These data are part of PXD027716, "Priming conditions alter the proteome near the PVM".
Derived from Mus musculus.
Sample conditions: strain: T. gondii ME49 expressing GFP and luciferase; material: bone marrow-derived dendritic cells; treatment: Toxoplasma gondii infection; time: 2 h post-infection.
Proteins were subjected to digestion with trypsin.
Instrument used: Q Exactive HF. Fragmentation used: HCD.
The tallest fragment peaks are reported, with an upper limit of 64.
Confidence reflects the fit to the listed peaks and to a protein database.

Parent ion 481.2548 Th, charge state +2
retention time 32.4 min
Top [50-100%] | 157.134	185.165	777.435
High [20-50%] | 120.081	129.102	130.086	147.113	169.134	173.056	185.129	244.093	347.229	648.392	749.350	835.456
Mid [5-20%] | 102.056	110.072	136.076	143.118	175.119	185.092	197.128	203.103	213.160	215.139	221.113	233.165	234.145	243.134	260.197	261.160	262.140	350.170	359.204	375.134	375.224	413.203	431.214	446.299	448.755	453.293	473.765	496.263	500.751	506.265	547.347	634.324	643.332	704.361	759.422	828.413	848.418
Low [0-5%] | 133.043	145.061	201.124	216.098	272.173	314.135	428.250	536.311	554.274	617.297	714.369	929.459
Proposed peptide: LVDQMIDK (prob. 99%)
Modified residues: none | Precursor error: +0.0 ppm | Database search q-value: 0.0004 | From protein: Protein diaphanous homolog 1 (Diaph1, O08808) | Location: 455-462 | Order taken from the database: none
Ions assigned: {"129.10": "y1-H2O", "130.09": "y1-NH3", "147.11": "y1", "185.17": "a2", "213.16": "b2", "262.14": "y2", "375.13": "int. DQM", "375.22": "y3", "506.27": "y4", "617.30": "y5-NH3", "634.32": "y5", "749.35": "y6", "848.42": "y7"}
Another precursor seems to contribute: ALETTVLSK [z=2] - b2 185.13, y2 234.15, y3 347.23, y4 446.30, y5 547.35, y6 648.39, y7 777.44